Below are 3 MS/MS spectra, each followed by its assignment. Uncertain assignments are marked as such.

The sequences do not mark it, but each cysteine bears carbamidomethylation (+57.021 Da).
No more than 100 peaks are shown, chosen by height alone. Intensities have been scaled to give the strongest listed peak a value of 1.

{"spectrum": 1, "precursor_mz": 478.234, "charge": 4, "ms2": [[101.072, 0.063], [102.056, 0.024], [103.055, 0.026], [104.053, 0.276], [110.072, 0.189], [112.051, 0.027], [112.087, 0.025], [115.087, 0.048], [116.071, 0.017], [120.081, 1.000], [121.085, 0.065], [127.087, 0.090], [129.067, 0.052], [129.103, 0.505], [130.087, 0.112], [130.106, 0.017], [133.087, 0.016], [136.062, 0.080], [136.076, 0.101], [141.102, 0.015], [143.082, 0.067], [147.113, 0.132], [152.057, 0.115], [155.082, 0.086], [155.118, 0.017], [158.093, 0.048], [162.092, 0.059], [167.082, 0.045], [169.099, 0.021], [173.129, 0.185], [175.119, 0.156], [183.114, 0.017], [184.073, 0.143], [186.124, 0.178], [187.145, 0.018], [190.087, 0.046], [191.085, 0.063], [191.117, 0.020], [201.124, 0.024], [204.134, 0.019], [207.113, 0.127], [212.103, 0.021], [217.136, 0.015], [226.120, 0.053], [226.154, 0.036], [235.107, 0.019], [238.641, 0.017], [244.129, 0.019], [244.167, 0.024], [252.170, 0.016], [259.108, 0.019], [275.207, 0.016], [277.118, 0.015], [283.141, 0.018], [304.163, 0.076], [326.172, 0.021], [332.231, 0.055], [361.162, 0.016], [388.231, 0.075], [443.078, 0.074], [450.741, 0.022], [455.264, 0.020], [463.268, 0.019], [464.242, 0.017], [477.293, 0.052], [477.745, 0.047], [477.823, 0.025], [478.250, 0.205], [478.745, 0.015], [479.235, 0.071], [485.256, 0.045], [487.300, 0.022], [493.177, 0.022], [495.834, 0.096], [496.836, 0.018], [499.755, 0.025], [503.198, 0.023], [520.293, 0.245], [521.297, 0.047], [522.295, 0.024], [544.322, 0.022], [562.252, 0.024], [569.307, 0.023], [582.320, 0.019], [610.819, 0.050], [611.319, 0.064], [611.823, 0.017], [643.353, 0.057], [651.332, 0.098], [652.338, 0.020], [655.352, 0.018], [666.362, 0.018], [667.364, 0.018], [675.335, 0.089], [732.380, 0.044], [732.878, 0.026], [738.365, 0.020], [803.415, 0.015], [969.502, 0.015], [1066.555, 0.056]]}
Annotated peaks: nothing assigned
First choice: no peptide assigned

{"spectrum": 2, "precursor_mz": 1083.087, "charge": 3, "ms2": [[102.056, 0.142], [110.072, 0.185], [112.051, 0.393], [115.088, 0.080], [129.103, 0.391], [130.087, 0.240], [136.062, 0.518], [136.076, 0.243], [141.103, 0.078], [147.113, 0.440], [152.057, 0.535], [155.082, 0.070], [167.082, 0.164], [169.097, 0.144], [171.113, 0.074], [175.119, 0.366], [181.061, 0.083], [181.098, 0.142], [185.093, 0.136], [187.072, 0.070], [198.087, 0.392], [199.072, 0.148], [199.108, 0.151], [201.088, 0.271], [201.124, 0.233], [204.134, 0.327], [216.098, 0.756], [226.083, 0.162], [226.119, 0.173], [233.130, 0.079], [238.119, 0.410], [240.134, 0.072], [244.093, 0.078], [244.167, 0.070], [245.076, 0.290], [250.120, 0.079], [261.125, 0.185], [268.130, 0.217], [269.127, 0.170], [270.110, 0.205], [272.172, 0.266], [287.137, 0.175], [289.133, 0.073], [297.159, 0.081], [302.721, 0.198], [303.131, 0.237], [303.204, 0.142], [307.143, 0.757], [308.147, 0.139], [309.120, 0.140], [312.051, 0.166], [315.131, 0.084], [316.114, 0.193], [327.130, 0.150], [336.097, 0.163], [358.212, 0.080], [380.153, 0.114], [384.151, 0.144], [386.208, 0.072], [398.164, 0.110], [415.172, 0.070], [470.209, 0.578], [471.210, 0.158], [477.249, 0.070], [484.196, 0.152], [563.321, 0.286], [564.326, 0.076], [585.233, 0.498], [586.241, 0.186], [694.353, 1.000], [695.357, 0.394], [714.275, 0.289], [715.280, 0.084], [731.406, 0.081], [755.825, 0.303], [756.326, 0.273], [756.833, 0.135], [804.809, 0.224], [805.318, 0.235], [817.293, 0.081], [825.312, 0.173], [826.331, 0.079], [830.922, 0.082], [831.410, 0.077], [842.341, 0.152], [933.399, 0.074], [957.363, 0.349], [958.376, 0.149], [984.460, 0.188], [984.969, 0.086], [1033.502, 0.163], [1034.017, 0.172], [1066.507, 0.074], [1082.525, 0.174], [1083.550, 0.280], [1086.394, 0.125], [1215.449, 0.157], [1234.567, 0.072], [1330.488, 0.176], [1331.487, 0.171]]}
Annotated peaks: nothing assigned
First choice: unassigned

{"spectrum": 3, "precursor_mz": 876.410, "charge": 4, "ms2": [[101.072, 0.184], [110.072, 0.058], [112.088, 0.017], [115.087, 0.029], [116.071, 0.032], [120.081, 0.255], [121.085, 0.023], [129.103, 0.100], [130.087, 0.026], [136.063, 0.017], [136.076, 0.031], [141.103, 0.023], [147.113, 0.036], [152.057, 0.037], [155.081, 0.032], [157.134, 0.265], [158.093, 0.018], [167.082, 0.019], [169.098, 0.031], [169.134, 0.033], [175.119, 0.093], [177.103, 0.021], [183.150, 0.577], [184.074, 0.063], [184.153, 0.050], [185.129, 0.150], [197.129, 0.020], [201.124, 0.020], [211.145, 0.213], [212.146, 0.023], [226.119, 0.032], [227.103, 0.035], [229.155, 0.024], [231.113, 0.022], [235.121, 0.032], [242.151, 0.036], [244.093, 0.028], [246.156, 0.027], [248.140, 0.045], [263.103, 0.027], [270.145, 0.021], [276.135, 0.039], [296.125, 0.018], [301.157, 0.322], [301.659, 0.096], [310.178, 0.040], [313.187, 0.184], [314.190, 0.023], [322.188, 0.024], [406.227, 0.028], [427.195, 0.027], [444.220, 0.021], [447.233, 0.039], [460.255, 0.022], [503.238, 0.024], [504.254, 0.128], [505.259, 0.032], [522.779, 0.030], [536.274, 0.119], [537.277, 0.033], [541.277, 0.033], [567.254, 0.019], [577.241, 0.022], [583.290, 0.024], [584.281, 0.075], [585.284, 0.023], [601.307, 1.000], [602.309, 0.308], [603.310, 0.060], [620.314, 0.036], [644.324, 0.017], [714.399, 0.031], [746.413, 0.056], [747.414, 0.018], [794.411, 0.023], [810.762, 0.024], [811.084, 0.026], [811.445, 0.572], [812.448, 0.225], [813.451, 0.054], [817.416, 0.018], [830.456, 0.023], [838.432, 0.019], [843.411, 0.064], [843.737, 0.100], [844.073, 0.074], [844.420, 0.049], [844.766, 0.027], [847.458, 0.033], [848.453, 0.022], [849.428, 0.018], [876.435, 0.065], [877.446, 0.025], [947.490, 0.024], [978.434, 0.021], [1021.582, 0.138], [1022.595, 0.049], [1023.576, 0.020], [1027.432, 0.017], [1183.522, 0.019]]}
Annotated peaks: imm Q = 101.07 | imm H = 110.07 | imm R-NH3 = 112.09 | imm F = 120.08 | imm F iso1 = 121.09 | internal PA-CO = 141.10 | internal PG = 155.08 | a2 = 157.13 | y1-NH3 = 158.09 | internal PA = 169.10 | internal VP-CO = 169.13 | y1 = 175.12 | internal PI-CO = 183.15 | internal PI-CO iso1 = 184.15 | b2 = 185.13 | internal VP = 197.13 | internal PI = 211.15 | internal PI iso1 = 212.15 | internal PH = 235.12 | internal IQ = 242.15 | y2 = 246.16 | internal QF-CO = 248.14 | internal FD = 263.10 | internal QF = 276.14 | y6++ = 301.16 | y6++ iso1 = 301.66 | b3 = 313.19 | b3 iso1 = 314.19 | y8++ = 406.23 | internal THST = 427.20 | y4 = 447.23 | b4 = 460.26 | y5 = 504.25 | y5 iso1 = 505.26 | y6-H2O = 583.29 | y6-NH3 = 584.28 | y6-NH3 iso1 = 585.28 | y6 = 601.31 | y6 iso1 = 602.31 | y6 iso2 = 603.31 | y12++ = 644.32 | y7 = 714.40 | y8-NH3 = 794.41 | y8 = 811.45 | y8 iso1 = 812.45 | y8 iso2 = 813.45 | y10 = 1021.58
First choice: AIQFGFDES(ph)PAITHSTPHAAGS(ph)VPIPIPGSNAR
Confidence: less likely, 30%
Next best: AIQFGFDES(ph)PAITHST(ph)PHAAGSVPIPIPGSNAR, less likely, 15%; AIQFGFDESPAITHST(ph)PHAAGS(ph)VPIPIPGSNAR, less likely, 15%; AIQFGFDES(ph)PAITHS(ph)TPHAAGSVPIPIPGSNAR, less likely, 5%
These differ only in where the modification sits.

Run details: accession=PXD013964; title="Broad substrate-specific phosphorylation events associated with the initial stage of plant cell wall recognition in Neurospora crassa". The sample was obtained from Neurospora crassa. Proteolysis was carried out with trypsin. Measured on Q Exactive.